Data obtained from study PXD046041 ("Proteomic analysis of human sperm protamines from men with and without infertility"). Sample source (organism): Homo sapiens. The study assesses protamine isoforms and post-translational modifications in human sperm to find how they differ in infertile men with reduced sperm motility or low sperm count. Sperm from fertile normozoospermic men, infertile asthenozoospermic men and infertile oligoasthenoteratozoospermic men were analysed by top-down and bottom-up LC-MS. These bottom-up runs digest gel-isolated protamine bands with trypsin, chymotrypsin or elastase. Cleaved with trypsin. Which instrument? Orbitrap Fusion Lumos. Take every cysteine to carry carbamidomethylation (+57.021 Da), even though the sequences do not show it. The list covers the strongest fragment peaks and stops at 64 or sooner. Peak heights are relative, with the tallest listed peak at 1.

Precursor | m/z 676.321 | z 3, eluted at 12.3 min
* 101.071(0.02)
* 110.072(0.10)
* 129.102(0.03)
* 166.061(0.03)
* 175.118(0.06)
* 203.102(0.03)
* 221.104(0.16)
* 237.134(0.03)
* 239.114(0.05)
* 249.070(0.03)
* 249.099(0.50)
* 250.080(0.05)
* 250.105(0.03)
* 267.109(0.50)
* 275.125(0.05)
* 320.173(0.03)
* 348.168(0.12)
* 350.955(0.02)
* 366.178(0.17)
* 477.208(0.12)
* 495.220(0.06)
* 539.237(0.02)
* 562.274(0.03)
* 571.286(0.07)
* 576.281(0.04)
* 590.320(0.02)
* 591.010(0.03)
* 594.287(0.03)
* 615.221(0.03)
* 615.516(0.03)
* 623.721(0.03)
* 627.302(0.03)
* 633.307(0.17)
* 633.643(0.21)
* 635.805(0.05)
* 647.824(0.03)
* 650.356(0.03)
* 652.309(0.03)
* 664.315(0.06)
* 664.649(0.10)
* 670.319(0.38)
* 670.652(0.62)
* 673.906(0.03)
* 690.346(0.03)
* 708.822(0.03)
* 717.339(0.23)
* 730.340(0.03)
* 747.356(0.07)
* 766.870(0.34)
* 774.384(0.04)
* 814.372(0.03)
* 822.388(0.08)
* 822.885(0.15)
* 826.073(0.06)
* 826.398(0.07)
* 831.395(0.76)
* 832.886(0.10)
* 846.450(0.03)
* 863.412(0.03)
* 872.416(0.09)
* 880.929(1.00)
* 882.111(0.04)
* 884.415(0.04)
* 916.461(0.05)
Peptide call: EHVEVYERTHGQSHYR (confidence 0.99)
Calculated monoisotopic mass: 2025.9405 Da
Share of listed intensity explained: 81%
From protein: Protamine-2 (PRM2, P04554)
Residues: 39-54
Organism: Homo sapiens
Order not shown by the fragments: R8-T9, G11-Q12, S13-Y15
Fragment assignments:
880.929 y14++
831.395 y13++
670.652 precursor-NH3+++
267.109 b2+
249.099 b2-H2O+
670.319 precursor-H2O+++
766.870 y12++
717.339 y11++
633.643 y15+++ 13C
633.307 y15+++
366.178 b3+
822.885 y13-NH3++
477.208 b4-H2O+
348.168 b3-H2O+
110.072 immonium H
872.416 y14-NH3++
822.388 y13-H2O++
747.356 y6+
571.286 y9++
175.118 y1+
495.220 b4+
635.805 y10++
239.114 a2+
884.415 y7+
576.281 b5-H2O+
562.274 y4+
708.822 y11-NH3++
594.287 b5+
320.173 y2-H2O+
237.134 internal-HV
101.071 immonium Q